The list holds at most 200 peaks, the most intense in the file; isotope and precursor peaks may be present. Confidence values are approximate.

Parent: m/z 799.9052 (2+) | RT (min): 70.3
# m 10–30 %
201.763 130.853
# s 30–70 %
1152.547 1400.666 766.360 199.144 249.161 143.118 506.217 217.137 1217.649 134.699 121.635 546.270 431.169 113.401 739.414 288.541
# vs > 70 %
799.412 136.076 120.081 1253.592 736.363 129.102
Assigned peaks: 506.22 = y5 | 766.36 = y7 +FI | 1152.55 = y11 | 1253.59 = y12 +T | 1400.67 = y13 +F | 199.14 = b2 +VV | 120.08 = imm F
Candidate peptides:
1. VVFTGDTLFIGGC[+57.0215]GR | probable, 90%
Modifications: carbamidomethylation on C13
Calculated monoisotopic mass: 1597.7923 Da
Explained intensity: 36%
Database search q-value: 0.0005
Stretches of unproven order: G5-L8, F9-I10, G11-R15

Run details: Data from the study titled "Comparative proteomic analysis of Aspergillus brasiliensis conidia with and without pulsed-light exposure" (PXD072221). The sample was obtained from Aspergillus brasiliensis CBS 101740. The sample: strain: CBS 101740; material: conidia; treatment: pulsed light; dose: 1.24 J/cm2. Digestion enzyme: trypsin. Acquisition was done on Q Exactive HF.